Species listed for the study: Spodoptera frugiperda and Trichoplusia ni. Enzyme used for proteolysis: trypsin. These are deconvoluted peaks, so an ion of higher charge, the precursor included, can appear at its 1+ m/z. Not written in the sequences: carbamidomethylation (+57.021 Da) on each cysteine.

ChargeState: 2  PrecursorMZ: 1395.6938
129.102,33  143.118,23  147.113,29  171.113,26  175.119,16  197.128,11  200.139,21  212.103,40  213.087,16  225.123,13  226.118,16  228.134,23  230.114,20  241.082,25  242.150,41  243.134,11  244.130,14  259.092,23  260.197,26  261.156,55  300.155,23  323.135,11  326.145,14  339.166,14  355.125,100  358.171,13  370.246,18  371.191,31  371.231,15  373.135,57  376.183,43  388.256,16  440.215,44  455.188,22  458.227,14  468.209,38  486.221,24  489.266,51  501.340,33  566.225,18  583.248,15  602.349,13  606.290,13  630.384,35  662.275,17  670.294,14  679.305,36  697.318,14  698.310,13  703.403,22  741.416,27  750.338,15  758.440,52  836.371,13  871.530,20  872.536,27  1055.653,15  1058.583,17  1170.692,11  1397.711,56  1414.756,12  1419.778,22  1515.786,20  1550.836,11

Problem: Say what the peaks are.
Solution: 147.113 (y1), 260.197 (y2), 388.256 (y3), 501.340 (y4), 630.384 (y5), 758.440 (y6), 871.530 (y7), 1055.653 (y9), 1419.778 (y12), 259.092 (b2), 373.135 (b3), 486.221 (b4), 129.102 (y1-18), 370.246 (y3-18), 371.231 (y3-17), 741.416 (y6-17), 241.082 (b2-18), 355.125 (b3-18), 468.209 (b4-18), 697.318 (b6-18), 698.310 (b6-17), 458.227 (a4), 371.191 (int IQE)

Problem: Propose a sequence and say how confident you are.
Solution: {"EENLQTANNDIESYNALIQELQIK": "99%"}

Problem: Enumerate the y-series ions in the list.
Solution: y1, y2, y3, y4, y5, y6, y7, y9 and y12.

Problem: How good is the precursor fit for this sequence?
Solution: Calculation gives m/z 1395.6932, hence an error of +0.4 ppm.

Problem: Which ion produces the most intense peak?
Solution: The peak at m/z 355.125 is b3-18: the first 3 residues (EEN), charge 1+ after loss of water.

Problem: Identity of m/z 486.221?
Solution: The ion at m/z 486.221 is b4, corresponding to the first 4 residues (EENL), charge 1+.